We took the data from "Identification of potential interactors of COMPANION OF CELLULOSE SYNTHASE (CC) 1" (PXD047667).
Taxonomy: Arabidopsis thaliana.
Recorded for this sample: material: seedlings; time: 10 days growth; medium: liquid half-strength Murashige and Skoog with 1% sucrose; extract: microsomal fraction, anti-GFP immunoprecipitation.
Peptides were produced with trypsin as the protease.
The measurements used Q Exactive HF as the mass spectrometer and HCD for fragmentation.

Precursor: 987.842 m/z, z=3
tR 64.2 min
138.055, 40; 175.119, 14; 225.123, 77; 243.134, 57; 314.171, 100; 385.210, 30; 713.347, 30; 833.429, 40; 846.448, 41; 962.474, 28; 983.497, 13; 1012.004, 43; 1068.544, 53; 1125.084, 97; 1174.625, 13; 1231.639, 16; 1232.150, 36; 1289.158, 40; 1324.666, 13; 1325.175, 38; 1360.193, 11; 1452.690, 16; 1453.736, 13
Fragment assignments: 175.119 is y1; 225.123 is b2-H2O; 243.134 is b2; 314.171 is b3; 385.210 is b4; 713.347 is b7; 833.429 is y16++; 846.448 is y8; 962.474 is y18++; 983.497 is y9; 1012.004 is y19++; 1068.544 is y20++; 1125.084 is y21++; 1174.625 is y22++; 1231.639 is y23++; 1232.150 is y23++ isotope; 1289.158 is y24++; 1324.666 is y25++; 1325.175 is y25++ isotope; 1360.193 is y26++
Top candidate: [Acetyl]-SLAADNVLLVEEGRPATAEHPSAGPVYR
P(correct): 90%
Not ruled out: nothing close
Bond coverage: 13 of 27 | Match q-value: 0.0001 | Order not shown by the fragments: S1-L2, G13-E19, P21-Y27